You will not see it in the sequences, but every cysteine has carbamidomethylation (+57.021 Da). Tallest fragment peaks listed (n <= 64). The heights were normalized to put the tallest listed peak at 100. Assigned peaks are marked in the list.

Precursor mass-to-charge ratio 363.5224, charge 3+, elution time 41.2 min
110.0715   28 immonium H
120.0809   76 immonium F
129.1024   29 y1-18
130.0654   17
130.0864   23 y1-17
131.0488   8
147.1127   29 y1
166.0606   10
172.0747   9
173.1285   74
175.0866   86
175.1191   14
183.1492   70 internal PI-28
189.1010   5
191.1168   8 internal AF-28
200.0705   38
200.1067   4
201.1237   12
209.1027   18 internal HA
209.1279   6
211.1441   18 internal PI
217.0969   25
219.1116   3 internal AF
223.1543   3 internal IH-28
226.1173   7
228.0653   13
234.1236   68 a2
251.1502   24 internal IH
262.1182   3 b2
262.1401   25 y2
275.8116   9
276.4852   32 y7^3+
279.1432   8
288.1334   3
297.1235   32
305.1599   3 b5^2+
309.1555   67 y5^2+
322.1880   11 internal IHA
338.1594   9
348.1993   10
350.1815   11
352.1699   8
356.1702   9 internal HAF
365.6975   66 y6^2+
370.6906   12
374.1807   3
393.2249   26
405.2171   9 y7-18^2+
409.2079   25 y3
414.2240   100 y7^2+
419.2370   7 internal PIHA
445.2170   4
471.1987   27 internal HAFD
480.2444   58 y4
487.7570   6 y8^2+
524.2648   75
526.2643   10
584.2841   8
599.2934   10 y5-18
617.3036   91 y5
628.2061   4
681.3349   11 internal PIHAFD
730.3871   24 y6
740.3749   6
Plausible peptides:
1. NFPIHAFDK 99%
PTMs: none; Elemental formula: C52H73N13O13; Matched intensity: 63%; Backbone bonds with an ion: 8 of 8; Source protein: Protein MAK16 homolog (MAK16, Q9BXY0); Location: 180-188; Organism: Homo sapiens; Residues the ladder does not order: none

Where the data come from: Sample organism: Homo sapiens. Fragmentation | HCD.